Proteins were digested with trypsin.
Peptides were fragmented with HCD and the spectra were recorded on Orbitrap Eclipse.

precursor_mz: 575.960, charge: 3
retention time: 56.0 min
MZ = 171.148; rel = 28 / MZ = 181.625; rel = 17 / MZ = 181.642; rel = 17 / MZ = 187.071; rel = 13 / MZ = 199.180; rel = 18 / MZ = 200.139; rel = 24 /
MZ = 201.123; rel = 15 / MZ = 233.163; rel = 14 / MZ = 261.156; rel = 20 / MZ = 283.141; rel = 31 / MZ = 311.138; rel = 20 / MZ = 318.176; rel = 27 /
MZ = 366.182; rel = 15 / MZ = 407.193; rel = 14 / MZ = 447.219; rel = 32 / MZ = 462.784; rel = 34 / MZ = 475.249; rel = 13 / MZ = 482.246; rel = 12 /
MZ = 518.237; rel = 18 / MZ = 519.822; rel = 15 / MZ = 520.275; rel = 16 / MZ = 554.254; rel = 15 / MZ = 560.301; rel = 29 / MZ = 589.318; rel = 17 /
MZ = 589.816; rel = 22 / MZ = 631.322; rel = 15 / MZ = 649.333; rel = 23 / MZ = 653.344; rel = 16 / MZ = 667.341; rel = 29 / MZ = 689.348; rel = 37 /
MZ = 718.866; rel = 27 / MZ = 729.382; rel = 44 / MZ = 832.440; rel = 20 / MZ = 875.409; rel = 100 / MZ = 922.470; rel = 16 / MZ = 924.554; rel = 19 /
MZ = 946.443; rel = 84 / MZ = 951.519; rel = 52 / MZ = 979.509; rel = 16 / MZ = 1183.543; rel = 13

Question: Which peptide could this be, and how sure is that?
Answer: ISTAFFIAGEELEGNK (99%)

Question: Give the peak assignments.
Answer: int. GE = 187.071, b2 = 201.123, y2 = 261.156, y3 = 318.176, int. AFF = 366.182, int. STAF = 407.193, y4 = 447.219, b5 = 520.275, y5 = 560.301, b6-H2O = 649.333, b6 = 667.341, y6 = 689.348, y8 = 875.409, y9 = 946.443